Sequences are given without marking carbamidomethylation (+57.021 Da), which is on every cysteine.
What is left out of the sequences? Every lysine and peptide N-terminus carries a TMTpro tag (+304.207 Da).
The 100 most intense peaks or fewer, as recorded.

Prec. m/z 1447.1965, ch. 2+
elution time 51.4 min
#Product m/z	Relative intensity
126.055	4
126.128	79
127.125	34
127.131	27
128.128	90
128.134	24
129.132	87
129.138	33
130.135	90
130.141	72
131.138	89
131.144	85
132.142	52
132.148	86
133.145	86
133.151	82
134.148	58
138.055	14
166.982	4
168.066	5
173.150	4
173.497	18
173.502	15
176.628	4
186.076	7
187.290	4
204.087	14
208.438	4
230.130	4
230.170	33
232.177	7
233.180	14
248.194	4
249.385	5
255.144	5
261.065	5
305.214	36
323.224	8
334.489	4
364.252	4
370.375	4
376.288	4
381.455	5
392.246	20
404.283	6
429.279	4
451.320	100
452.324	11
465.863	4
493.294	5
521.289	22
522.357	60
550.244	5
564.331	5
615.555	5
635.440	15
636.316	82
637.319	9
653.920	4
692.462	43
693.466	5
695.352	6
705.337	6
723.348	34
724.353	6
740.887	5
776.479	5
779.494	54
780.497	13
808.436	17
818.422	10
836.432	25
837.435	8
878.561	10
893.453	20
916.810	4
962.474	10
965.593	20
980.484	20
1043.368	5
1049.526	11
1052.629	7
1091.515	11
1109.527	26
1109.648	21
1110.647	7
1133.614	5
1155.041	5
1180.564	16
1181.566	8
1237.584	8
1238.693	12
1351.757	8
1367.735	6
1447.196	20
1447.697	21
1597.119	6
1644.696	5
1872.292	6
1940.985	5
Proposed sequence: SEDSLGSEAGCEEEGSSVSGLAK - very strong, 99%
PTMs: only the fixed ones
Formula: C105[13C]14H195N27[15N]4O49S
Calculated mass: 2892.3792 Da
Precursor error: -0.3 ppm
Matched intensity: 86%
Bonds covered: 21 of 22
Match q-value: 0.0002
Precursor neutral mass: 2892.378 Da
Stretches of unproven order: C11-E12
Marked peaks: 451.320 y1; 522.357 y2; 635.440 y3; 692.462 y4; 779.494 y5; 878.561 y6; 965.593 y7; 1052.629 y8; 1109.648 y9; 1238.693 y10; 1367.735 y11; 392.246 b1; 521.289 b2; 636.316 b3; 723.348 b4; 836.432 b5; 893.453 b6; 980.484 b7; 1109.527 b8; 1180.564 b9; 1237.584 b10; 705.337 b4-H2O; 818.422 b5-H2O; 962.474 b7-H2O; 1091.515 b8-H2O; 364.252 a1; 493.294 a2; 695.352 a4; 808.436 a5; 1447.196 precursor++; 305.214 tag ion; 126.128 tag reporter; 127.125 tag reporter; 127.131 tag reporter; 128.128 tag reporter; 128.134 tag reporter; 129.132 tag reporter; 129.138 tag reporter; 130.135 tag reporter; 130.141 tag reporter; 131.138 tag reporter; 131.144 tag reporter; 132.142 tag reporter; 132.148 tag reporter; 133.145 tag reporter; 133.151 tag reporter; 134.148 tag reporter; 452.324 y1 iso1; 637.319 b3 iso1; 693.466 y4 iso1; 724.353 b4 iso1; 780.497 y5 iso1; 837.435 b5 iso1; 1110.647 y9 iso1; 1181.566 b9 iso1; 1447.697 precursor++ iso1

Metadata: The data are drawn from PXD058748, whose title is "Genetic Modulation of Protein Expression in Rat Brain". The biological material was derived from Rattus norvegicus. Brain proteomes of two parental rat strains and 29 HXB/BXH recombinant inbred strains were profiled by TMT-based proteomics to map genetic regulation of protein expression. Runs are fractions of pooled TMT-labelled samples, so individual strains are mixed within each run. Experimental condition: material: whole brain. Proteolysis: trypsin. The fragmentation method was HCD, and the measurements were made on Orbitrap Fusion.